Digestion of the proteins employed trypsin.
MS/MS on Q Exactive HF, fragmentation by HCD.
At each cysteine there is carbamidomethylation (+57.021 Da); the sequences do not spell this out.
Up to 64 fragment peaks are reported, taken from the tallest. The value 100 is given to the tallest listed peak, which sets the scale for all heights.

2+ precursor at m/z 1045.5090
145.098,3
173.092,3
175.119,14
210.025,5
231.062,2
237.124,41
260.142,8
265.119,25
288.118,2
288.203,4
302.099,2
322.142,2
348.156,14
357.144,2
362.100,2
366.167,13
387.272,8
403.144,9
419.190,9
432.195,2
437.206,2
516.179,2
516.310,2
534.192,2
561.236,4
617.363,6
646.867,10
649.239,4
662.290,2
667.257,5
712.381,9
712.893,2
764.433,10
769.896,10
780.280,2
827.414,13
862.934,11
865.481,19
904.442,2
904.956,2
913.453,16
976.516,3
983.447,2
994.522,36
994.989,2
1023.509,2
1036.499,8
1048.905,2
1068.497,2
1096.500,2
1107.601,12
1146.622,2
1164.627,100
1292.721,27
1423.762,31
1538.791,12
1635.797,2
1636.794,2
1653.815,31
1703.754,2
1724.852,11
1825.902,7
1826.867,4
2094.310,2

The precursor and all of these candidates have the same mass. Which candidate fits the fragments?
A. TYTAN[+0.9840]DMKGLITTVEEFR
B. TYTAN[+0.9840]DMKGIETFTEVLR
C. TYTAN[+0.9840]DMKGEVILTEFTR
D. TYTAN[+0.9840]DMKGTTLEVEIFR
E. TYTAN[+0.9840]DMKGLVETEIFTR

The answer is TYTAN[+0.9840]DMKGIETFTEVLR, option B.

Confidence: 0.99
Matched peaks: 175.119 is y1 +R | 288.203 is y2 +L | 387.272 is y3 +V | 516.310 is y4 +E | 617.363 is y5 +T | 764.433 is y6 +F | 865.481 is y7 +T | 994.522 is y8 +E | 1107.601 is y9 +I | 1164.627 is y10 +G | 1292.721 is y11 +K | 646.867 is y11^2 | 1423.762 is y12 +M | 712.381 is y12^2 | 1538.791 is y13 +D | 769.896 is y13^2 | 1653.815 is y14 +N[+0.9840] | 827.414 is y14^2 | 1724.852 is y15 +A | 862.934 is y15^2 | 1825.902 is y16 +T | 913.453 is y16^2 | 994.989 is y17^2 +Y | 265.119 is b2 +TY | 366.167 is b3 +T | 437.206 is b4 +A | 667.257 is b6 +N[+0.9840]D | 1096.500 is b10 | 1703.754 is b15 | 976.516 is y8-H2O | 1146.622 is y10-H2O | 1635.797 is y14-H2O | 1636.794 is y14-NH3 | 904.442 is y16-H2O^2 | 348.156 is b3-H2O | 419.190 is b4-H2O | 780.280 is b7-H2O | 237.124 is a2 | 1036.499 is prec-H2O^2 | 145.098 is int TA-CO | 173.092 is int TA | 231.062 is int N[+0.9840]D | 260.142 is int MK | 288.118 is int TAN[+0.9840] | 302.099 is int AN[+0.9840]D | 362.100 is int N[+0.9840]DM | 403.144 is int TAN[+0.9840]D | 432.195 is int DMKG